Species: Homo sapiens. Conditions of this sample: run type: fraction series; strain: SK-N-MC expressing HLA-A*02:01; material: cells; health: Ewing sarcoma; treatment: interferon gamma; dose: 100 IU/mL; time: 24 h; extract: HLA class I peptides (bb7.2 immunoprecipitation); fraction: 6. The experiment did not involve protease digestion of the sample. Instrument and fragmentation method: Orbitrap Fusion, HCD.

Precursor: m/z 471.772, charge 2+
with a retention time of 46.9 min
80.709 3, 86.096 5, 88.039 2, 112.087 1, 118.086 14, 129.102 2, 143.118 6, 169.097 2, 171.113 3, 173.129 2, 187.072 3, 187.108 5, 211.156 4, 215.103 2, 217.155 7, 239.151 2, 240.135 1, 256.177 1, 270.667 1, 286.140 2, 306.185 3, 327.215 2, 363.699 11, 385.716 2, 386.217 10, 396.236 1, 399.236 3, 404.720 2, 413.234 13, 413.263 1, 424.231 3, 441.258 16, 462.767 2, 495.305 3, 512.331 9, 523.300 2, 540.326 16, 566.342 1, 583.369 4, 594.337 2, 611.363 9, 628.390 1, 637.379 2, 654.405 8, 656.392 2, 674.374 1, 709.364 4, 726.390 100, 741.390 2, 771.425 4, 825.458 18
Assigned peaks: 118.086 y(1) +V, 217.155 y(2) +V, 256.177 b(2) +RV, 327.215 b(3) +A, 441.258 b(4) +N, 540.326 b(5) +V, 270.667 b(5) 2+, 611.363 b(6) +A, 306.185 b(6) 2+, 726.390 b(7) +D, 363.699 b(7) 2+, 825.458 b(8) +V, 413.234 b(8) 2+, 239.151 b(2)-NH3, 424.231 b(4)-NH3, 523.300 b(5)-NH3, 594.337 b(6)-NH3, 709.364 b(7)-NH3, 404.720 b(8)-NH3 2+, 413.263 a(4), 512.331 a(5), 583.369 a(6), 462.767 precursor-H2O 2+, 143.118 int VA-CO, 171.113 int VA, 187.072 int AD, 187.108 int DV-CO, 215.103 int DV, 286.140 int VAD, 88.039 immonium D, 112.087 immonium R-NH3
Putative peptide: RVANVADVV
Estimated confidence: firm, 99%
Could also be: none found
PTMs: none; Calculated monoisotopic mass: 941.5294 Da; Intensity explained: 81%; From protein: ATP-dependent RNA helicase DHX8 (DHX8, Q14562); Location: 305-313; Species: Homo sapiens; Precursor neutral mass: 941.529 Da